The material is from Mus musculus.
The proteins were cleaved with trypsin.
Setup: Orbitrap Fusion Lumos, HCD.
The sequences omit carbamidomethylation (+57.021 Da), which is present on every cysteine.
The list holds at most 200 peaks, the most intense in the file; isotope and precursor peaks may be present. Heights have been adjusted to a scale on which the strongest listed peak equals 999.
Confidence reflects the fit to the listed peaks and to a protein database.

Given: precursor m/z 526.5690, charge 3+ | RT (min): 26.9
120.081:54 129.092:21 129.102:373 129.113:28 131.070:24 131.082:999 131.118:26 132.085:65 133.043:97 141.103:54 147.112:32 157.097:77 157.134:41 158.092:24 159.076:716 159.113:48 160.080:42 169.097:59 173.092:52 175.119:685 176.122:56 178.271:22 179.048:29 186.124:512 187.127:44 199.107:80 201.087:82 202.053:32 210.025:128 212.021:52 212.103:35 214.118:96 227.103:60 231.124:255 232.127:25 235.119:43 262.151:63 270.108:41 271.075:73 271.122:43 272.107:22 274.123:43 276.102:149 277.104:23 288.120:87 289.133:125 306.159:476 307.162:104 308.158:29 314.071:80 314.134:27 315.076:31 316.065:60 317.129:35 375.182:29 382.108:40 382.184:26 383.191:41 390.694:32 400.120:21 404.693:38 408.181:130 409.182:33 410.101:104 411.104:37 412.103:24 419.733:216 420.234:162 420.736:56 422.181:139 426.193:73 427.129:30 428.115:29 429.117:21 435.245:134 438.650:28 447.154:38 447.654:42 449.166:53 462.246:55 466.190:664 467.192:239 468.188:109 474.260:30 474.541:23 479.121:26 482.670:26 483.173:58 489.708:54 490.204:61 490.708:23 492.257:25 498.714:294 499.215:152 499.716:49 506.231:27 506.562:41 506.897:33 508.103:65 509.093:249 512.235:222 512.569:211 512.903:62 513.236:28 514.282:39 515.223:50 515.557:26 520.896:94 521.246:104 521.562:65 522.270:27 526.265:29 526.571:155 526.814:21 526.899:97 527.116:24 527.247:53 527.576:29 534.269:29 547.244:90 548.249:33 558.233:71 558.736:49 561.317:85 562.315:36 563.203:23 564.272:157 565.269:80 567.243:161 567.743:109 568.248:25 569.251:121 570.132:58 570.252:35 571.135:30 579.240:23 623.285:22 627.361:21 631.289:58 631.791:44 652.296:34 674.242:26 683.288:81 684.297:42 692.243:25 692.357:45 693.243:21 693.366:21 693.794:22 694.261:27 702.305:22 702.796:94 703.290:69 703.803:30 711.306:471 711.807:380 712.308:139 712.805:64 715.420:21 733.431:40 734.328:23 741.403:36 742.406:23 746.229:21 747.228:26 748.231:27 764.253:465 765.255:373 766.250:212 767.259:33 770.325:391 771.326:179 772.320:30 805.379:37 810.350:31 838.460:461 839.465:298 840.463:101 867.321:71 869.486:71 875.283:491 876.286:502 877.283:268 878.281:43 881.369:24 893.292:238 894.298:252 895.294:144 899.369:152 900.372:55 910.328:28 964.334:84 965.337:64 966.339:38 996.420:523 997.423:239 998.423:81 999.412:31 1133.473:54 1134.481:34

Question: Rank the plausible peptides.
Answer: [+43.0058]-ICKHPESNFCSR (good)

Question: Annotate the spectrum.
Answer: 120.08 (F immonium); 129.10 (a1); 129.11 (R immonium); 133.04 (C(cam) immonium); 157.10 (b1); 158.09 (y1-NH3); 175.12 (y1); 176.12 (y1 M+1); 262.15 (y2); 289.13 (a2); 314.13 (PES internal); 317.13 (b2); 404.69 (b6 2+); 422.18 (y3); 426.19 (CKH internal); 474.54 (y11 3+); 489.71 (y8-H2O 2+); 490.20 (y8-NH3 2+); 490.71 (y8-NH3 2+ M+1); 492.26 (KHPE internal); 498.71 (y8 2+); 499.22 (y8 2+ M+1); 499.72 (y8 2+ M+2); 520.90 (precursor-NH3 3+); 526.57 (precursor 3+); 558.23 (y9-H2O 2+); 558.74 (y9-H2O 2+ M+1); 564.27 (b4-H2O); 567.24 (y9 2+); 567.74 (y9 2+ M+1); 568.25 (y9 2+ M+2); 569.25 (y4); 570.25 (y4 M+1); 631.29 (y10 2+); 631.79 (y10 2+ M+1); 683.29 (y5); 684.30 (y5 M+1); 702.80 (y11-NH3 2+); 711.31 (y11 2+); 711.81 (y11 2+ M+1); 712.31 (y11 2+ M+2); 712.81 (y11 2+ M+3); 770.33 (y6); 771.33 (y6 M+1); 899.37 (y7); 900.37 (y7 M+1); 996.42 (y8); 997.42 (y8 M+1); 998.42 (y8 M+2); 1133.47 (y9); 1134.48 (y9 M+1)